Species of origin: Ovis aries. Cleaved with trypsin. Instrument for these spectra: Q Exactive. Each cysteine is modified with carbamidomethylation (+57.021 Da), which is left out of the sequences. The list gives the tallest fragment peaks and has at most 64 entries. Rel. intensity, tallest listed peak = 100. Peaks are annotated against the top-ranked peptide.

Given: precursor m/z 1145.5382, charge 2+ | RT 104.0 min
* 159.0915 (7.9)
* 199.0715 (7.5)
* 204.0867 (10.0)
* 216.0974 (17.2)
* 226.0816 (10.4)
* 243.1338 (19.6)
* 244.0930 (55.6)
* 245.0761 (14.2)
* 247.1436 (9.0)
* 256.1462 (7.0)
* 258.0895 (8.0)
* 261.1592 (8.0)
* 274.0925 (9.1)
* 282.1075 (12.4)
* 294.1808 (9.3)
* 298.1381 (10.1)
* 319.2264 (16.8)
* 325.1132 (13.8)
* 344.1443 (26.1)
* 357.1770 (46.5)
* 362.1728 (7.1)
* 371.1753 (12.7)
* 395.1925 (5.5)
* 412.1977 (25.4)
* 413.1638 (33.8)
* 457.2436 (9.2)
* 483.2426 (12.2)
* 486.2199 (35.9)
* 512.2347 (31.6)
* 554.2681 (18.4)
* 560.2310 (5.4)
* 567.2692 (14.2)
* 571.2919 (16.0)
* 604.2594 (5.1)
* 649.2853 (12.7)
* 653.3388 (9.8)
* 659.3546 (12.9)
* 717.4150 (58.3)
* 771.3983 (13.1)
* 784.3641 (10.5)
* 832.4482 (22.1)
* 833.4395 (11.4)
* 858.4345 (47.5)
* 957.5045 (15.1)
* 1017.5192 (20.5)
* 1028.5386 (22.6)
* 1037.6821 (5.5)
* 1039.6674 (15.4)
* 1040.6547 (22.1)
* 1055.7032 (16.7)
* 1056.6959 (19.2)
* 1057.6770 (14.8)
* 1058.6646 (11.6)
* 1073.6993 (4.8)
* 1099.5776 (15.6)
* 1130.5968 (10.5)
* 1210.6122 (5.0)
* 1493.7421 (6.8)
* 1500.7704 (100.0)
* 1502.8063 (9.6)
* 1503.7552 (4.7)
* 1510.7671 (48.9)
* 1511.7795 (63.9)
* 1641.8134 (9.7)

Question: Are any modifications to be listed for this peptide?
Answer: The answer is no.

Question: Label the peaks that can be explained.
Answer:
- y2 +FK, 294.18
- y3 +Y, 457.24
- y4 +N, 571.29
- y6 +SL, 771.40
- y7 +S, 858.43
- y8 +V, 957.50
- y9 +A, 1028.54
- y10 +A, 1099.58
- y13 +PWQ, 1510.77
- y14 +M, 1641.81
- b2 +NE, 244.09
- b3 +I, 357.18
- b4 +E, 486.22
- b5 +Y, 649.29
- y11-NH3, 1210.61
- y13-NH3, 1493.74
- b2-H2O, 226.08
- a2, 216.10
- int PWQ, 412.20
- int PWQAA, 554.27
- int PWQAAV, 653.34
- imm(W), 159.09
- y13+i, 1511.78

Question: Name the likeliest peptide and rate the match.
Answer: NEIEYMPWQAAVSSLNYFK - 90%

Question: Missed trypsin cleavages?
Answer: The peptide contains none.